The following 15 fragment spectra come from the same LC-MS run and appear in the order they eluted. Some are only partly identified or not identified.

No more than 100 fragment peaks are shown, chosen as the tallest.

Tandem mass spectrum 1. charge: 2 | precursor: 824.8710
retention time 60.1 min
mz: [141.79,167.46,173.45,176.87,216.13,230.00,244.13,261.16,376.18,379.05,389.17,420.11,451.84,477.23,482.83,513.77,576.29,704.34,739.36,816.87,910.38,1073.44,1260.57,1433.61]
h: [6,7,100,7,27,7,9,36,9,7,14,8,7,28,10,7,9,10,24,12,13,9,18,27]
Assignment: unidentified

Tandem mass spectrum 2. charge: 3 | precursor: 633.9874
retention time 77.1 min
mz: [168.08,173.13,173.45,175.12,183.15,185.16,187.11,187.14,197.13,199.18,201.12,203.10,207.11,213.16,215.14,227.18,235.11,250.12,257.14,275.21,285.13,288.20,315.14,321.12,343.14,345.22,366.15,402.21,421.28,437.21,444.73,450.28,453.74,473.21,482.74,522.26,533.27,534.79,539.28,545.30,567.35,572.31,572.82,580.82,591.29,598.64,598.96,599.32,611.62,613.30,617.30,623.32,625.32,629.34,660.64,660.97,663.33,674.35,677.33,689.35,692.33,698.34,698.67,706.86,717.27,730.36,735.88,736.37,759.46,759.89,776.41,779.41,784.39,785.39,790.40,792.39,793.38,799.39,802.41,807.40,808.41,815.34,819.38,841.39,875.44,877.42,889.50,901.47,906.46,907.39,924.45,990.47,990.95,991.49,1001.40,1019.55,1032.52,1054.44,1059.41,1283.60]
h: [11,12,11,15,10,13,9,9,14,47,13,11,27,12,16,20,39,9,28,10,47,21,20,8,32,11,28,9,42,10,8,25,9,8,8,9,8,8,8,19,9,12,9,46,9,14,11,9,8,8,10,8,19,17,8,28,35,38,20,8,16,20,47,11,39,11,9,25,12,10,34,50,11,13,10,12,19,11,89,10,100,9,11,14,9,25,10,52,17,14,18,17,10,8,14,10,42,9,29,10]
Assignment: none found

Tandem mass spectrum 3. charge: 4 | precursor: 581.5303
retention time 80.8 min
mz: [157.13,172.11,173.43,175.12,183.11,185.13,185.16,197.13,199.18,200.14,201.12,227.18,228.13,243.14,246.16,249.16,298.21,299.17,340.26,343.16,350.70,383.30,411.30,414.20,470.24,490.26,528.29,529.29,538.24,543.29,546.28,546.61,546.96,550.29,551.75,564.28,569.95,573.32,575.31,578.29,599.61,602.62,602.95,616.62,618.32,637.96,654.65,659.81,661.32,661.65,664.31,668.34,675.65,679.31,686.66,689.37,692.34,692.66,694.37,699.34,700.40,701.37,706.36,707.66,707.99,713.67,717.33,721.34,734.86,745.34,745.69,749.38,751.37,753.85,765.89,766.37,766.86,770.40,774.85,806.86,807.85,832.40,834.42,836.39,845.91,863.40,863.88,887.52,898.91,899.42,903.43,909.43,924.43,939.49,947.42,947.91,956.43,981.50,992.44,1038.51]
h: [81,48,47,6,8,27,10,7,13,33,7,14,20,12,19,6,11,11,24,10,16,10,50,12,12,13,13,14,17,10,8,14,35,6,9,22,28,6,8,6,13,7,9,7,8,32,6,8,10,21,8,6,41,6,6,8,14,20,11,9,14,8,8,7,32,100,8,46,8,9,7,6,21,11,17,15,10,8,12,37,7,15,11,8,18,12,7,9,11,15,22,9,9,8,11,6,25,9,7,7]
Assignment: no confident match

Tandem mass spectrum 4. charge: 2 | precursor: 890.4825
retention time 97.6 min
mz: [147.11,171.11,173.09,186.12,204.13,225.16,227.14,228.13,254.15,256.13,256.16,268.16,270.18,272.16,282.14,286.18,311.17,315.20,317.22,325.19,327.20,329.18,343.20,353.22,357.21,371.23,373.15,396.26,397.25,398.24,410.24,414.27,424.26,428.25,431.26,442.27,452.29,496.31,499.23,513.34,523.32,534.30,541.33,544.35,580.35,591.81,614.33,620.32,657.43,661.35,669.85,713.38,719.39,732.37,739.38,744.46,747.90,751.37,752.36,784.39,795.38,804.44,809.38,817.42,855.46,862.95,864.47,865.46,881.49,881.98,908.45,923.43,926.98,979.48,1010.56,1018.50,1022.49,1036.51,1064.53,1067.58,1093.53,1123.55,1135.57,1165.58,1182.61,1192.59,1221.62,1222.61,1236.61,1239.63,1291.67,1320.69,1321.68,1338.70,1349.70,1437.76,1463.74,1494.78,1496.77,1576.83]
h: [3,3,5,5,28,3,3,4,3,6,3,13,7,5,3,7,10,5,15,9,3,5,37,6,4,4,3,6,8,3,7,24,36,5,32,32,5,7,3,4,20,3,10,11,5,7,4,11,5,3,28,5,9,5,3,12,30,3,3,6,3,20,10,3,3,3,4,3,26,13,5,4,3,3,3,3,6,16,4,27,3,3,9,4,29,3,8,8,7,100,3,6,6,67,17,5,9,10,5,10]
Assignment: ATIGVVGN[Deamidated]GEHSLINIGK (confidence 99%)
Calculated mass: 1778.9527 Da
Intensity explained: 80%
Fragment matches: y12 at 1239.63, y13 at 1338.70, b4 at 343.20, b5-H2O at 424.26, y4 at 431.26, b5 at 442.27, y15++ at 747.90, y11 at 1182.61, y13++ at 669.85, y2 at 204.13, y10 at 1067.58, a5 at 414.27, b6-H2O at 523.32, y16++ at 804.44, b14 at 1349.70, b11 at 1036.51, y3 at 317.22, b3-H2O at 268.16, parent-NH3++ at 881.98, y7 at 744.46, y12++ at 620.32, y5 at 544.35, b6 at 541.33, y15 at 1494.78, b16 at 1576.83, b4-H2O at 325.19, y14++ at 719.39, b15 at 1463.74, y12-NH3 at 1222.61, y12-H2O at 1221.62, b3 at 286.18, y11++ at 591.81, b13 at 1236.61, internal IGV at 270.18, y13-NH3 at 1321.68, y13-H2O at 1320.69, b2 at 173.09, y6 at 657.43, internal TIG at 272.16, internal SLIN at 428.25, b7-H2O at 580.35, y2-H2O at 186.12, a4 at 315.20, y14 at 1437.76, b8 at 713.38, b15++ at 732.37, a6 at 513.34, internal TIGV at 371.23, y11-NH3 at 1165.58, internal IN at 228.13, y10++ at 534.30, y9 at 1010.56, y1 at 147.11, internal TIG-H2O at 254.15, y15-NH3++ at 739.38, b17++ at 817.42, internal IG at 171.11, b11-H2O at 1018.50

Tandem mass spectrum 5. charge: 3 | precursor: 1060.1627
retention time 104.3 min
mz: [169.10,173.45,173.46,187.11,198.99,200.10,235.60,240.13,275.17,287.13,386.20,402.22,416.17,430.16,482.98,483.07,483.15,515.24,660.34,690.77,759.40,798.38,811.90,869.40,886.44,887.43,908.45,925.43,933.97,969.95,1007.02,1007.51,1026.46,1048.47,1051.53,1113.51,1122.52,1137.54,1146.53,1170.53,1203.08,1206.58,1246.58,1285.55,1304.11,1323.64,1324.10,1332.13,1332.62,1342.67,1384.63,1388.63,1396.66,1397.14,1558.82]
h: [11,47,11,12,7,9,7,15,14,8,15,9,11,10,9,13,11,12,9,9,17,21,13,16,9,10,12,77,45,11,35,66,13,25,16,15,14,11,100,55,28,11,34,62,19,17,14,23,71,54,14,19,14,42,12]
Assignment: VSAQEGN[Deamidated]SLPVSAFKDYVDGSTPSGSSAYEK (confidence 90%)
Calculated mass: 3177.4626 Da
Intensity explained: 56%
Taxon: [Clostridium] asparagiforme
Fragment matches: y22++ at 1146.53, y9 at 925.43, y26++ at 1332.62, y13 at 1285.55, y12 at 1170.53, y27++ at 1397.14, y24++ at 1246.58, y23++ at 1203.08, y20++ at 1048.47, y25++ at 1304.11, y27-NH3++ at 1388.63, b9-H2O at 869.40, b3-H2O at 240.13, y11 at 1113.51, b4 at 386.20, y14 at 1384.63, y26-NH3++ at 1324.10, y10 at 1026.46, b5 at 515.24, b2 at 187.11, b2-H2O at 169.10, internal SAQE at 416.17, y22-H2O++ at 1137.54, internal AQ at 200.10, internal SAQ at 287.13

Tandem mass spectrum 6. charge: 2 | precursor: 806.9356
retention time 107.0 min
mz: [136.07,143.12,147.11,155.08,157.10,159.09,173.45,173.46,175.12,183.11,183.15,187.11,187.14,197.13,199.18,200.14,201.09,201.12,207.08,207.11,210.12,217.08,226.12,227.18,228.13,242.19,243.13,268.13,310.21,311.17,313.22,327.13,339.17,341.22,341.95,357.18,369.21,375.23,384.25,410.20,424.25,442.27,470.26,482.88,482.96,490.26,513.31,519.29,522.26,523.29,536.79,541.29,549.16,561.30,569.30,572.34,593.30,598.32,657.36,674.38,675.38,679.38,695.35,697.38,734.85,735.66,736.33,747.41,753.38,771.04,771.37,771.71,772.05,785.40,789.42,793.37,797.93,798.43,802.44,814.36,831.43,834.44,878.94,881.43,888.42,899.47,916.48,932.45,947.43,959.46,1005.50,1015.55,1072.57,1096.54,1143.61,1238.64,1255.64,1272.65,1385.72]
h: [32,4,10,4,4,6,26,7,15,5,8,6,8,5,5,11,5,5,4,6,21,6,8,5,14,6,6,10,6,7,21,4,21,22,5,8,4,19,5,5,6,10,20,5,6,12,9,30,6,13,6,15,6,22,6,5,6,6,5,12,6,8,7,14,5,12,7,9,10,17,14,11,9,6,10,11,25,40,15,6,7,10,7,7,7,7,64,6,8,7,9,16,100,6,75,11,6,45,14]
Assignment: [Formyl]-KALEAGVNQLADTVR (confidence 90%)
Calculated mass: 1611.8580 Da
Intensity explained: 58%
Fragment matches: y10 at 1072.57, y11 at 1143.61, y8 at 916.48, y12 at 1272.65, parent-NH3++ at 798.43, parent-H2O++ at 797.93, y5 at 561.30, b3 at 341.22, a3 at 313.22, b2-H2O at 210.12, b4 at 470.26, y3 at 375.23, y9 at 1015.55, y7 at 802.44, b5 at 541.29, y1 at 175.12, b7 at 697.38, y13 at 1385.72, b2 at 228.13, b5-H2O at 523.29, y6 at 674.38, y4 at 490.26, a2 at 200.14, b12 at 1238.64, a4 at 442.27, b7-H2O at 679.38, internal EAGV at 357.18, y8-NH3 at 899.47, internal DT at 217.08, y12-NH3 at 1255.64, b6 at 598.32, internal LE at 243.13, y10++ at 536.79, internal TV at 201.12, internal TV-H2O at 183.11, y6-NH3 at 657.36, internal EA at 201.09, b1 at 157.10

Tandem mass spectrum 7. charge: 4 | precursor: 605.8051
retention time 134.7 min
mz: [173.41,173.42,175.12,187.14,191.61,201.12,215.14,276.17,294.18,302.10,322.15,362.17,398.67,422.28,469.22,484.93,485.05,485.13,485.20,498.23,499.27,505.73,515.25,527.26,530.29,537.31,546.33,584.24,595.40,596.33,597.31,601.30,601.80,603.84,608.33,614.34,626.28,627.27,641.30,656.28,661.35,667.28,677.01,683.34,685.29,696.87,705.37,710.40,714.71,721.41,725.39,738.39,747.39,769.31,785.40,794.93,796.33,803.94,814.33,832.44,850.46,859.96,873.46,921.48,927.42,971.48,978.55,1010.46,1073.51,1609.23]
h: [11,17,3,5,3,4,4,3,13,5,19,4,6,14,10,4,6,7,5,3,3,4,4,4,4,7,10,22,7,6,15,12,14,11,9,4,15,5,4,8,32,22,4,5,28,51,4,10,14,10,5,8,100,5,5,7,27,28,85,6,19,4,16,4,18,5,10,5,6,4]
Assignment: [Formyl]-GVHFDTELTADDLKELADKFK (confidence 85%)
Calculated mass: 2419.1907 Da
Intensity explained: 68%
Taxon: Enterocloster citroniae
Fragment matches: y13++ at 747.39, b7 at 814.33, y12++ at 696.87, y11++ at 661.35, b6 at 685.29, y14++ at 803.94, b7-H2O at 796.33, b5 at 584.24, b6-H2O at 667.28, b3 at 322.15, y7 at 850.46, b8 at 927.42, y3 at 422.28, y2 at 294.18, parent-H2O++++ at 601.30, y10++ at 603.84, b4 at 469.22, y9++ at 546.33, y5 at 608.33, y13-H2O++ at 738.39, y14-H2O++ at 794.93, y4 at 537.31, b7-H2O++ at 398.67, b9-H2O at 1010.46, internal ADD at 302.10, internal LT-CO at 187.14, b9-H2O++ at 505.73, internal LT at 215.14, y2-H2O at 276.17

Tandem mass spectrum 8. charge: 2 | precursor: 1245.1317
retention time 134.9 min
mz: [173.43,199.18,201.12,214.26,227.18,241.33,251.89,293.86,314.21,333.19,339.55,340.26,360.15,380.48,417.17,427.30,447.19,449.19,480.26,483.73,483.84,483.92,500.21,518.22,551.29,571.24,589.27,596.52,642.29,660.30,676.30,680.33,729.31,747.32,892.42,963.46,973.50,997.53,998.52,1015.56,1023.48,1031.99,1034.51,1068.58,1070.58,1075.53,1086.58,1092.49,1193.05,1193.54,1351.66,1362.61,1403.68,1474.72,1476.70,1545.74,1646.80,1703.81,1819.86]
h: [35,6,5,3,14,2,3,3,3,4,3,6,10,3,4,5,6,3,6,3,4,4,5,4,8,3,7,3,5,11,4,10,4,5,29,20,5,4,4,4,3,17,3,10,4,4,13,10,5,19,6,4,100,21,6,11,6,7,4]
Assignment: ILLSPFN[Deamidated]GTAAPITEAPDEAFASR (confidence 95%)
Calculated mass: 2488.2486 Da
Intensity explained: 72%
Fragment matches: y13 at 1403.68, y8 at 892.42, y14 at 1474.72, y9 at 963.46, y11 at 1193.54, y20++ at 1031.99, b2 at 227.18, b11 at 1086.58, y15 at 1545.74, b11-H2O at 1068.58, internal PFN[Deamidated] at 360.15, y10 at 1092.49, y6 at 680.33, y5 at 551.29, internal PFN[Deamidated]GTA at 589.27, y17 at 1703.81, a2 at 199.18, y4 at 480.26, b3 at 340.26, internal SPFN[Deamidated] at 447.19, y16 at 1646.80, b4 at 427.30, internal LS at 201.12, internal PFN[Deamidated]GT at 518.22, b10-NH3 at 998.52, b10 at 1015.56, internal PFN[Deamidated]G at 417.17, b10-H2O at 997.53, y3 at 333.19, y20-NH3++ at 1023.48, internal LLS at 314.21

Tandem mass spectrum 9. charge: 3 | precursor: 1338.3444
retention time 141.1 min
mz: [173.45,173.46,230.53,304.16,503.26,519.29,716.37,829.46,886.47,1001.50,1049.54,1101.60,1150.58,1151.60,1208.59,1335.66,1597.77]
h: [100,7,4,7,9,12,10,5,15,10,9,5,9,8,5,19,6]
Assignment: VGFVGGQEINPIKLGSSGFQQGVDYVNATYGLNVEAQR isolated at M+1 (confidence 90%)
Calculated mass: 4011.0126 Da
Intensity explained: 39%
Taxon: [Clostridium] asparagiforme
Fragment matches: y12 at 1335.66, y8 at 886.47, y6 at 716.37, b10 at 1001.50, y4 at 503.26, y9 at 1049.54, y10 at 1150.58, b3 at 304.16, y7 at 829.46

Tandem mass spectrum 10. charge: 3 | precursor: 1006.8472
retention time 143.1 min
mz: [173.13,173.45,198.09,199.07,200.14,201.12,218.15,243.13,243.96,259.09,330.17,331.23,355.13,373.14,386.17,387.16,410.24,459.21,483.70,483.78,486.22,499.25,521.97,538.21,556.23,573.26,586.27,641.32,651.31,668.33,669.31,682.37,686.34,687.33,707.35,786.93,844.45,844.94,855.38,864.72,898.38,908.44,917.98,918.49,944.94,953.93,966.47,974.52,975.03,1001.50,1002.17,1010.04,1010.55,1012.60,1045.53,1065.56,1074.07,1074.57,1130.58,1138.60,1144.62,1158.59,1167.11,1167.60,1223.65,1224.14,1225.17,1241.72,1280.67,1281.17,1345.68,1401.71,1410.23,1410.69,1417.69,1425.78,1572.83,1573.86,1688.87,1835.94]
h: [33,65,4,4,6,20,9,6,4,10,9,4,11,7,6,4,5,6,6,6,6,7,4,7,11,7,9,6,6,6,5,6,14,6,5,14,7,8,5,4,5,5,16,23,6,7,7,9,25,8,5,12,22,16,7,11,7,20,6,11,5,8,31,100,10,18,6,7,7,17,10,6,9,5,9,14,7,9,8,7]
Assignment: SLEENLGEQAIFDFGQS[Formyl]LPVKEEVLAK (confidence 85%)
Calculated mass: 3017.5233 Da
Intensity explained: 45%
Taxon: [Clostridium] asparagiforme
Fragment matches: a2 at 173.13, y21++ at 1167.11, y16++ M+1 at 918.49, y18++ M+1 at 1010.55, b2 at 201.12, y23++ M+1 at 1281.17, y9 at 1012.60, y16++ at 917.98, y13 at 1425.78, b6 at 686.34, y14++ at 786.93, y18++ at 1010.04, b5-NH3 at 556.23, internal EEN-H2O at 355.13, y19-NH3++ at 1065.56, y20++ at 1138.60, y22++ at 1223.65, y2 at 218.15, y17++ at 974.52, b3 at 330.17, y21-NH3++ at 1158.59, y19++ at 1074.07, internal EEN at 373.14, y23++ at 1280.67, b5 at 573.26, y15++ at 844.45, b6-H2O at 668.33, internal GEQA at 386.17, y2-H2O at 200.14, b4 at 459.21, internal LEEN at 486.22, b8-NH3 at 855.38, b6-NH3 at 669.31, y3 at 331.23

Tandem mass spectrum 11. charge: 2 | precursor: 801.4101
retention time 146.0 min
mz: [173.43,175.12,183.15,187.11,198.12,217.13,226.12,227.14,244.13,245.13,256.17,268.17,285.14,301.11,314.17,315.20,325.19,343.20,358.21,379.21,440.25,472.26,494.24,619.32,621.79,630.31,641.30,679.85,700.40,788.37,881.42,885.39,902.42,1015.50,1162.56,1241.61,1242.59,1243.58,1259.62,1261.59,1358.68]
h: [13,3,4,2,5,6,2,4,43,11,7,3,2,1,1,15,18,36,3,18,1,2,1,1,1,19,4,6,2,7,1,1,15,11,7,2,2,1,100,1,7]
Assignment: GK[Carboxymethyl]VPFINFFDGFR (confidence 75%)
Fragment matches: y10 at 1259.62, b2 at 244.13, b3 at 343.20, y10++ at 630.31, y3 at 379.21, b3-H2O at 325.19, y7 at 902.42, a3 at 315.20, internal PF at 245.13, y8 at 1015.50, y11 at 1358.68, y9 at 1162.56, y6 at 788.37, internal PF-CO at 217.13, y11++ at 679.85, y5 at 641.30, y1 at 175.12, internal PFI at 358.21, y10-NH3 at 1242.59, b8-H2O++ at 472.26, b2-H2O at 226.12, b6 at 700.40, y10-H2O at 1241.61, y4 at 494.24, y7-NH3 at 885.39, b4 at 440.25

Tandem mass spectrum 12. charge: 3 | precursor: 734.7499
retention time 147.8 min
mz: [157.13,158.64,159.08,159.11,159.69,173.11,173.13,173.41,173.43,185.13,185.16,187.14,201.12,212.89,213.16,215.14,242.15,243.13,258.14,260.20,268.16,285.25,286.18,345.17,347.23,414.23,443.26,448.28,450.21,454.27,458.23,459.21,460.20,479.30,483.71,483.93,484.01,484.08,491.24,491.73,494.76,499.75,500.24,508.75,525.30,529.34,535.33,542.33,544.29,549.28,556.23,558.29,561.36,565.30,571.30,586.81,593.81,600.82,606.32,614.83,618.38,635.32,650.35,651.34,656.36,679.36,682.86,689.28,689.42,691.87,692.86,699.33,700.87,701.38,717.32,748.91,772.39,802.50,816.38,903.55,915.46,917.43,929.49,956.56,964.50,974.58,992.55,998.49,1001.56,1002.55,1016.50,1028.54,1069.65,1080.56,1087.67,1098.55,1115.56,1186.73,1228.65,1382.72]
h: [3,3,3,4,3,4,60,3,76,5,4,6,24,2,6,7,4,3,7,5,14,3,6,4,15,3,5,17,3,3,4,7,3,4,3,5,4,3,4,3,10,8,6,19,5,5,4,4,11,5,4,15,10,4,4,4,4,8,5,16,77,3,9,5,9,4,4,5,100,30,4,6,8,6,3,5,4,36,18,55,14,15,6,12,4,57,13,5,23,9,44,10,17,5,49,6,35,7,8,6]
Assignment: SLGSN[Deamidated]NKTNVVLATLAGLTSLK (confidence 70%); SLGSNNKTN[Deamidated]VVLATLAGLTSLK (confidence 20%); SLGSNN[Deamidated]KTNVVLATLAGLTSLK (confidence 10%)
Fragment matches (top candidate): y7 at 689.42, y6 at 618.38, a2 at 173.13, y10 at 974.58, y9 at 903.55, y11 at 1087.67, b10 at 1016.50, y8 at 802.50, b11 at 1115.56, b14-H2O++ at 691.87, b2 at 201.12, y20++ at 1001.56, b10++ at 508.75, y4 at 448.28, y11-H2O at 1069.65, b12++ at 614.83, b9 at 917.43, b11++ at 558.29, y3 at 347.23, internal LAT-H2O at 268.16, y20-H2O++ at 992.55, y5 at 561.36, b13++ at 650.35, b10-H2O++ at 499.75, b14++ at 700.87, b12 at 1228.65, y12 at 1186.73, internal TL at 215.14, b3 at 258.14, b9++ at 459.21, internal TL-CO at 187.14, b14-H2O at 1382.72, internal VL at 213.16, internal LAT at 286.18, b10-NH3++ at 500.24, b11-H2O++ at 549.28, b10-H2O at 998.49, internal LA at 185.13, b12-NH3++ at 606.32, y2 at 260.20, internal KTNV at 443.26, b4 at 345.17, y11-H2O++ at 535.33, b6-H2O at 556.23, internal LAG at 242.15, internal NKTN at 458.23, internal VL-CO at 185.16, b5 at 460.20, internal LA-CO at 157.13, b9-H2O++ at 450.21

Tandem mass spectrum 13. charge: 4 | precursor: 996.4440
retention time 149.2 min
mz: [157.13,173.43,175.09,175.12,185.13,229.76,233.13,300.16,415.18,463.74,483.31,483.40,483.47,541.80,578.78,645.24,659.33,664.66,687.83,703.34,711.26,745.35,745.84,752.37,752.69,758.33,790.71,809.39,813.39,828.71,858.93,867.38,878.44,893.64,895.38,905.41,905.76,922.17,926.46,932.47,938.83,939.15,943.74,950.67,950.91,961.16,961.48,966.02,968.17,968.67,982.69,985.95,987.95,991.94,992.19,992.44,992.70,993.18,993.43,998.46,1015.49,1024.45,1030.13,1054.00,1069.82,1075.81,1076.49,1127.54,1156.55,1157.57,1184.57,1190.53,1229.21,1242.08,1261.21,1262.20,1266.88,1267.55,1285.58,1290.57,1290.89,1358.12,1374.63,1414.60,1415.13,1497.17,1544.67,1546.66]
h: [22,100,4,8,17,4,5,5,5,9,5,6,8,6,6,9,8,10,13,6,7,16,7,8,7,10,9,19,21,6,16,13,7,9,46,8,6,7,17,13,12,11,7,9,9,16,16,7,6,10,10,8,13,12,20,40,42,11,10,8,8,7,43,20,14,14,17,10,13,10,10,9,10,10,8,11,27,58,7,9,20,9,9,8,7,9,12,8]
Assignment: none found

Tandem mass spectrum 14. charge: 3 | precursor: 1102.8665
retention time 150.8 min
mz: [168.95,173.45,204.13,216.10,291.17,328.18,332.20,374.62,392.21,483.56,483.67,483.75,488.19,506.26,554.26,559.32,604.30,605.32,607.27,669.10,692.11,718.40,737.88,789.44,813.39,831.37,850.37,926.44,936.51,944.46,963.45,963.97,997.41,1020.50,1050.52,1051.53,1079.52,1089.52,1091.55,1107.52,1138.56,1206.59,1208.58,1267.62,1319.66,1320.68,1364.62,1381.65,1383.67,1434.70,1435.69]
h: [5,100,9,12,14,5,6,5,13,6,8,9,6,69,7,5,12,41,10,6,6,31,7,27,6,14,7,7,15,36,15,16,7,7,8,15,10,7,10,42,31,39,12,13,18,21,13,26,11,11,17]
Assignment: K[Carboxymethyl]ADDLTELYVIDYTNLNESDFALVNTSGK (confidence 70%)
Fragment matches: y5 at 506.26, b9 at 1107.52, y6 at 605.32, b10 at 1206.59, b8 at 944.46, y11 at 1138.56, y7 at 718.40, y8 at 789.44, y13 at 1381.65, b11 M+1 at 1320.68, b11 at 1319.66, b16++ at 963.45, y10 at 1051.53, y9 at 936.51, b7 at 831.37, y3 at 291.17, y13-NH3 at 1364.62, y12 at 1267.62, y4 at 392.21, internal TN at 216.10, b12 at 1434.70, y20-H2O++ at 1091.55, a9 at 1079.52, y2 at 204.13, b8-H2O at 926.44, b9++ at 554.26, b17++ at 1020.50, b9-H2O at 1089.52, b4 at 488.19, internal VID at 328.18

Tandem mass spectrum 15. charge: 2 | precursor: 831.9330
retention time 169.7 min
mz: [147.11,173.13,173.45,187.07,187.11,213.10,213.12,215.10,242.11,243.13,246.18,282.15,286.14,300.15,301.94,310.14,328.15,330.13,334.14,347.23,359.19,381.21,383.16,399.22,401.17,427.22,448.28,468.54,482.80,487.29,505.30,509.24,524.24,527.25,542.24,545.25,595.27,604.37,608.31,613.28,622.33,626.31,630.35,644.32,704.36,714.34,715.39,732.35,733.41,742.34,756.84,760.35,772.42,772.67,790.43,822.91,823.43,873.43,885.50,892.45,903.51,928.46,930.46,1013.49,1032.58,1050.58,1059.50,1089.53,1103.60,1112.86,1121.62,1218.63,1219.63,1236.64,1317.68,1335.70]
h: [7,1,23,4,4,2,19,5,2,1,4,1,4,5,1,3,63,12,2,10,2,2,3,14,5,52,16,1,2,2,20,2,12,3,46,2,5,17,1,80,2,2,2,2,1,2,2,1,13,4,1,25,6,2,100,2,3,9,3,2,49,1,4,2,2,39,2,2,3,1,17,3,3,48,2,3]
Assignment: [Formyl]-LADVDAFLGEVGTTVK (confidence 90%)
Calculated mass: 1661.8512 Da
Intensity explained: 91%
Taxon: Enterocloster citroniae
Fragment matches: y8 at 790.43, b6 at 613.28, b3 at 328.15, b4 at 427.22, y9 at 903.51, y12 at 1236.64, b5 at 542.24, y10 at 1050.58, b7 at 760.35, y5 at 505.30, b2 at 213.12, y11 at 1121.62, y6 at 604.37, y4 at 448.28, a4 at 399.22, y7 at 733.41, internal DVD at 330.13, b5-H2O at 524.24, y3 at 347.23, b8 at 873.43, y1 at 147.11, y8-H2O at 772.42, a3 at 300.15, internal DV at 215.10, internal ADVD at 401.17, b6-H2O at 595.27, internal AD at 187.07, internal DV-CO at 187.11, y2 at 246.18, b7-H2O at 742.34, b9 at 930.46, internal ADV at 286.14, y12-H2O M+1 at 1219.63, y13 at 1335.70, y12-H2O at 1218.63, b3-H2O at 310.14, y11-H2O at 1103.60, parent-NH3++ at 823.43, y9-H2O at 885.50, y7-H2O at 715.39, y5-H2O at 487.29, y10-H2O at 1032.58, internal DAF at 334.14, b10 at 1059.50, internal VGTT at 359.19

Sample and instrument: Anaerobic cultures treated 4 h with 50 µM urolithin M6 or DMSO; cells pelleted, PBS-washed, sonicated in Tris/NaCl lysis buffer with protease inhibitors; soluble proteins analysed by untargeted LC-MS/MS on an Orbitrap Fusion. Experimental condition: material: cell lysate; treatment: vehicle (DMSO); time: 4 h. enzyme=trypsin. The instrument was Orbitrap Fusion.